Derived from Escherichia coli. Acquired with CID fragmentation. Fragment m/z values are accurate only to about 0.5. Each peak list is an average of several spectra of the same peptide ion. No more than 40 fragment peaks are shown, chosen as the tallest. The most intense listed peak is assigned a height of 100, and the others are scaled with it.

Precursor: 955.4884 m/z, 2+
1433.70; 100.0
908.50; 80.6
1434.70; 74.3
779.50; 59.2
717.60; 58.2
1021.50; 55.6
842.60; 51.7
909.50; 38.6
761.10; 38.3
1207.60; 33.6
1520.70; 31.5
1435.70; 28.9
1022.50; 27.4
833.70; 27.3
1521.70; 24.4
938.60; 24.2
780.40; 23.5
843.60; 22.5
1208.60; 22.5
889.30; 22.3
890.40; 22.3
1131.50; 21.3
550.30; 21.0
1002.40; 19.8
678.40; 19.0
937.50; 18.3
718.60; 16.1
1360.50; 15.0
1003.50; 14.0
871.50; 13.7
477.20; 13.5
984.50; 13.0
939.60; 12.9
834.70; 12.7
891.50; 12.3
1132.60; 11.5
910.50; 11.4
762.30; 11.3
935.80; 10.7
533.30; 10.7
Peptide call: LLYSPEWLETQQQFK
Posterior probability: 99%
Modifications: none | Chemical formula: C90H132N20O26 | Bonds covered: 9 of 14 | Protein match: Allantoate amidohydrolase (allC, P77425) | Residues whose order the peaks leave open: P5-E6, Q12-K15
Peak identities:
1433.70; 100.0 <y11>
908.50; 80.6 <y7>
1434.70; 74.3 <y11 isotope>
779.50; 59.2 <y6>
717.60; 58.2 <y11 2+>
1021.50; 55.6 <y8>
842.60; 51.7 <y13 2+>
909.50; 38.6 <y7 isotope>
761.10; 38.3 <y12 2+>
1207.60; 33.6 <y9>
1520.70; 31.5 <y12>
1435.70; 28.9 <unknown>
1022.50; 27.4 <y8 isotope>
833.70; 27.3 <unknown>
1521.70; 24.4 <y12 isotope>
938.60; 24.2 <unknown>
780.40; 23.5 <y6 isotope>
843.60; 22.5 <unknown>
1208.60; 22.5 <y9 isotope>
889.30; 22.3 <b7>
890.40; 22.3 <unknown>
1131.50; 21.3 <b9>
550.30; 21.0 <y4>
1002.40; 19.8 <b8>
678.40; 19.0 <y5>
937.50; 18.3 <unknown>
718.60; 16.1 <unknown>
1360.50; 15.0 <b11>
1003.50; 14.0 <b8 isotope>
871.50; 13.7 <b7-H2O>
477.20; 13.5 <b4>
984.50; 13.0 <b8-H2O>
939.60; 12.9 <unknown>
834.70; 12.7 <unknown>
891.50; 12.3 <unknown>
1132.60; 11.5 <b9 isotope>
910.50; 11.4 <unknown>
762.30; 11.3 <unknown>
935.80; 10.7 <unknown>
533.30; 10.7 <y4-NH3>